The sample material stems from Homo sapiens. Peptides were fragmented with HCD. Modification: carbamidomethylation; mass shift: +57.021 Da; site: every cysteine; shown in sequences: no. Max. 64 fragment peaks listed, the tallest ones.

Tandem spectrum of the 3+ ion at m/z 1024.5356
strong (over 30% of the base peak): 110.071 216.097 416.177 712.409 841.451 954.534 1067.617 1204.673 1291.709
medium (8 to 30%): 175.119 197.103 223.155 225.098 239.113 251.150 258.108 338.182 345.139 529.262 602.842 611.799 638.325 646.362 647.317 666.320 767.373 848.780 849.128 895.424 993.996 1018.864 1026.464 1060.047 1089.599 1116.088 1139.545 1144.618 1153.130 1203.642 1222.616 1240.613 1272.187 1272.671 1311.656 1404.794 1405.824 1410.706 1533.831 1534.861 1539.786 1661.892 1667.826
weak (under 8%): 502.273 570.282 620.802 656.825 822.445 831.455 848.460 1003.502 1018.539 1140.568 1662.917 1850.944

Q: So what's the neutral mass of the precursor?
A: 3070.585 Da = 3 × (m/z − 1.00728).

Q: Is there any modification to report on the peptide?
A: No.

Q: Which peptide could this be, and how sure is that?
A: SQEALHTQMLTAVQEISHLIEPLANAAR, 99%

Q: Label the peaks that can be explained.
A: 954.534 = y9 | 712.409 = y7 | 1067.617 = y10 | 1291.709 = y12 | 841.451 = y8 | 1204.673 = y11 | 110.071 = imm(H) | 416.177 = b4 | 216.097 = b2 | 1018.864 = parent-NH3+++ | 666.320 = b6 | 345.139 = b3 | 1203.642 = y22++ | 1410.706 = b13 | 638.325 = a6 | 1139.545 = b10 | 1533.831 = y14 | 602.842 = y11++ | 338.182 = internal ISH | 1404.794 = y13 | 647.317 = b12-H2O++ | 1661.892 = y15 | 1026.464 = b9 | 646.362 = y12++ | 895.424 = b8 | 529.262 = b5 | 251.150 = internal LH | 611.799 = b11-H2O++ | 258.108 = internal QE | 225.098 = internal SH | 175.119 = y1 | 767.373 = b7 | 223.155 = internal LH-CO | 993.996 = b18-H2O++ | 197.103 = internal SH-CO | 239.113 = internal HT | 831.455 = y15++ | 1018.539 = parent-H2O+++ | 502.273 = y5 | 620.802 = b11++ | 822.445 = y15-H2O++ | 570.282 = b10++

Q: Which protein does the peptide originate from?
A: Talin-1 (TLN1, Q9Y490), residues 1694 to 1721.

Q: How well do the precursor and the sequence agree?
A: The computed m/z is 1024.5363; the error is therefore -0.6 ppm.

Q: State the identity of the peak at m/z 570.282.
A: At m/z 570.282 the ion is b10++, which denotes the first 10 residues (SQEALHTQML), charge 2+.